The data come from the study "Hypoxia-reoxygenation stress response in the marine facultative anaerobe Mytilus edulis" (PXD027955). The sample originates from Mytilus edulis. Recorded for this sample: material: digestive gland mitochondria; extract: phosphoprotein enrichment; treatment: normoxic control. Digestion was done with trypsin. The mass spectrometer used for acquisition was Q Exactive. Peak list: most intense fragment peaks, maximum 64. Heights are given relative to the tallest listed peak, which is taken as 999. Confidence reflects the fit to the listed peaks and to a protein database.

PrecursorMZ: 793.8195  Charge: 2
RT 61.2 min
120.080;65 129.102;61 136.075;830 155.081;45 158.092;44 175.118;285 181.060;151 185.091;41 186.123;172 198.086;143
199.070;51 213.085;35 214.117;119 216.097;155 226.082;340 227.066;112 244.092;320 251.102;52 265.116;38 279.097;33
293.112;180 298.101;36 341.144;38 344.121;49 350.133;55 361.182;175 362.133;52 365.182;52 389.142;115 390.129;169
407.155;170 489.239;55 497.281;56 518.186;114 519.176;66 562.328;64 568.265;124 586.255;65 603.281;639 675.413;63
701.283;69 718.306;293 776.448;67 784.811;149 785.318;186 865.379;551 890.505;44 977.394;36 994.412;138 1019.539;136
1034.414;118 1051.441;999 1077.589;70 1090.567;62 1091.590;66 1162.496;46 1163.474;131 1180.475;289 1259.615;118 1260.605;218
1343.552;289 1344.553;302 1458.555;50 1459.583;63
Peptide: QDYEGEFDNQGER [0.99]
Mods: none
Molecular formula: C65H91N19O28
Precursor error: -2.3 ppm
Cleavages seen: 11 of 12
Stretches of unproven order: G11-E12
Assigned peaks: y1 175.118 | y3 361.182 | y4 489.239 | y5 603.281 | y6 718.306 | y7 865.379 | y8 994.412 | y9 1051.441 | y10 1180.475 | y11 1343.552 | y12 1458.555 | b2 244.092 | b3 407.155 | y1-NH3 158.092 | y5-NH3 586.255 | y6-NH3 701.283 | y8-NH3 977.394 | y9-NH3 1034.414 | b2-H2O 226.082 | b2-NH3 227.066 | b3-H2O 389.142 | b3-NH3 390.129 | b4-H2O 518.186 | b4-NH3 519.176 | a2 216.097 | precursor-H2O^2+ 784.811 | DY-CO internal 251.102 | YE-CO internal 265.116 | DY internal 279.097 | YE internal 293.112 | YEG internal 350.133 | imm. F 120.080 | imm. Y 136.075 | precursor-H2O^2+ M+1 785.318 | y11 M+1 1344.553